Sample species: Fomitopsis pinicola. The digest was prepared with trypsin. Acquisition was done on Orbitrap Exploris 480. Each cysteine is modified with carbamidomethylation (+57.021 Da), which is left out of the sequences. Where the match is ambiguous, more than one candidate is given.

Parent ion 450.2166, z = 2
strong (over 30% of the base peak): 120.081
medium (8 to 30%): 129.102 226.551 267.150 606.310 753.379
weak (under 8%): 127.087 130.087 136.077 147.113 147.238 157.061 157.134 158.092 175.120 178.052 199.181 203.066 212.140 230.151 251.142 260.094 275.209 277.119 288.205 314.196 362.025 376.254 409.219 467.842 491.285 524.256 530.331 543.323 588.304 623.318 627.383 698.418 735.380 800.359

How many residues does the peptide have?
Residues: 7.

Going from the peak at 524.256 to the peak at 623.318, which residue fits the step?
The step is 99.062; valine (V) has residue mass 99.068 and matches it.

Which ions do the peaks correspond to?
175.120 [y1+ +R], 409.219 [y3+ +FS], 524.256 [y4+ +D], 623.318 [y5+ +V], 277.119 [b2+ +EF], 158.092 [y1-NH3+], 120.081 [imm(F)]

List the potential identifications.
EFVDFSR [strong, 95%]

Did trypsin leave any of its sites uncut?
Zero.

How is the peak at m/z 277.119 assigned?
At m/z 277.119: b2+, corresponding to the first 2 residues (EF), charge 1+.

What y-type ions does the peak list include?
y1, y3, y4 and y5.

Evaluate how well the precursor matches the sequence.
The m/z should be 450.2165 in theory, so the error is +0.2 ppm.